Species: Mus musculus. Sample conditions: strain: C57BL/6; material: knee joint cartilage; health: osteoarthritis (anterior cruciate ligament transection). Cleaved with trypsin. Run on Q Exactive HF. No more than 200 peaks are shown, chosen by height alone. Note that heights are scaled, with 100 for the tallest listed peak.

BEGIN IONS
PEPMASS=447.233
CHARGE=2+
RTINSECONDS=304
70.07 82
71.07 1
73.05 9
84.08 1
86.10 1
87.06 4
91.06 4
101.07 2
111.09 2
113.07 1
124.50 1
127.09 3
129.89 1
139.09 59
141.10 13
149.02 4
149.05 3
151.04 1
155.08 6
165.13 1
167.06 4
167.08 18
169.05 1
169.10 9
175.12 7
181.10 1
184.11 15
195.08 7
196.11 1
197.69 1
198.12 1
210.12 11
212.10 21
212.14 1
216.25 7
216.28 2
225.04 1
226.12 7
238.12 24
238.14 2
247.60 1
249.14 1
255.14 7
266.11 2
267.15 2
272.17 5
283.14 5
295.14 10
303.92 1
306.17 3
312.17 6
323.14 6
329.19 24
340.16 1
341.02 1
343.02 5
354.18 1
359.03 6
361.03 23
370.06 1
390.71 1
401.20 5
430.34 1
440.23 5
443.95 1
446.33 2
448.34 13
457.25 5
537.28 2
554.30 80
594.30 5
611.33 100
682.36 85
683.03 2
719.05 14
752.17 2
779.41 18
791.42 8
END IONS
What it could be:
* [+57.0215]-GPAGPQGPR 0.85
* something else 0.15
Modifications: carbamidomethylation on the N-terminus; Share of listed intensity explained: 66%; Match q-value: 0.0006; Residues whose order the peaks leave open: none
Identified fragments:
70.07 imm P
71.07 imm P 13C
87.06 a(1)
101.07 imm Q
127.09 int(GP-CO)
141.10 int(PA-CO)
155.08 int(GP)
169.10 int(PA)
175.12 y(1)
184.11 a(2)
198.12 int(PQ-CO)
212.10 b(2)
226.12 int(PQ)
255.14 a(3)
272.17 y(2)
283.14 b(3)
306.17 y(6)^2
312.17 y(3)-NH3
329.19 y(3)
340.16 b(4)
354.18 int(AGPQ)
440.23 y(4)-NH3
457.25 y(4)
537.28 y(5)-NH3
554.30 y(5)
594.30 y(6)-NH3
611.33 y(6)
682.36 y(7)
779.41 y(8)